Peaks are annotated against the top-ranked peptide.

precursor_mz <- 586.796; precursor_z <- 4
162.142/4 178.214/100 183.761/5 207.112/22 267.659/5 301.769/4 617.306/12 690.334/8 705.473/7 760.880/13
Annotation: 690.33 y6, 617.31 y10(2+), 760.88 y13(2+) +SSI, 207.11 a2
Proposed peptide: SFFSEIISSISDVK[GG]FSHSGR [uncertain, 60%]
Measured neutral mass: 2343.155 Da

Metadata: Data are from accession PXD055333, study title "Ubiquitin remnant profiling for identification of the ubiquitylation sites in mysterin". The sample comes from Homo sapiens. Sample conditions: strain: HEK293T; material: cells; genotype: mysterin RING finger mutant (H4014N) overexpression; extract: K-ε-GG ubiquitin remnant peptide enrichment. Peptides were produced with trypsin as the protease. The mass spectrometer used was Orbitrap Fusion Lumos, with HCD as the fragmentation method.